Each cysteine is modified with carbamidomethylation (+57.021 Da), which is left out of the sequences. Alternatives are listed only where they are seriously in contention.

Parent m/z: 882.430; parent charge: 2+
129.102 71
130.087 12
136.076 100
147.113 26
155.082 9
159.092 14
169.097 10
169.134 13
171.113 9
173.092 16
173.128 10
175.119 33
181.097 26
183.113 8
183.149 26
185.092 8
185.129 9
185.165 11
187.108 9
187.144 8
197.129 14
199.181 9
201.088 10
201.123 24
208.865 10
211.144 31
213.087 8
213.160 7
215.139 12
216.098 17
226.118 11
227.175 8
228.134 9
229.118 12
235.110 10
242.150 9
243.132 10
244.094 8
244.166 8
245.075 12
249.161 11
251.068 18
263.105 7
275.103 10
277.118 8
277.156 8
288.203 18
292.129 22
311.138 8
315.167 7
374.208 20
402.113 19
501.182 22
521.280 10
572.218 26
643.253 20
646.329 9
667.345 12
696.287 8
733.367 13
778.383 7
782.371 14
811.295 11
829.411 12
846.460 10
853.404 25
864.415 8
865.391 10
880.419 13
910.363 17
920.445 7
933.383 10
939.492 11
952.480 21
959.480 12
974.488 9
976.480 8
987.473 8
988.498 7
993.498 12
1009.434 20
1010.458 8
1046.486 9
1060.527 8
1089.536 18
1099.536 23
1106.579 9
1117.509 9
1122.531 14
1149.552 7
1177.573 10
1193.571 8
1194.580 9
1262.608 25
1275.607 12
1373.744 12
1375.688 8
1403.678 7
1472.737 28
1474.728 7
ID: YQPLYFVADSFQSAK
Confidence: 90%
Modified residues: none; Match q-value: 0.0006; Source protein: phenylalanine 4-monooxygenase (PMEA_00009840, A0AAU9WQJ1); Protein positions: 395-409; Neutral mass: 1762.845 Da
Peaks accounted for: y1-H2O = 129.10 | y1-NH3 = 130.09 | Imm-Y = 136.08 | y1 = 147.11 | y2-NH3 = 201.12 | b2-NH3 = 275.10 | b2 = 292.13 | int(PLY) = 374.21 | int(PLYF) = 521.28 | y6 = 667.35 | y7 = 782.37 | y8 = 853.40 | y9 = 952.48 | y10 = 1099.54 | y11 = 1262.61 | y12 = 1375.69 | y13 = 1472.74
Another precursor seems to contribute: YTEHSTVDLAQQWDQLDQLAMR (3+), giving y1 = 175.12 | y6 = 733.37 | b9 = 1046.49 | y9 = 1089.54 | b10 = 1117.51 | y10 = 1275.61 | y11 = 1403.68

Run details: The sample comes from Pocillopora acuta. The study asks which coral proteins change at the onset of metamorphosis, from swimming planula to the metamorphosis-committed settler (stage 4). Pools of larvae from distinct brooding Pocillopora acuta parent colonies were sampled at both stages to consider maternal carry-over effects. Conditions of this sample: material: whole larvae (pool of 10); time: planula larva. Enzymatic digestion was performed using trypsin. Instrument = Q Exactive HF; fragmentation = HCD.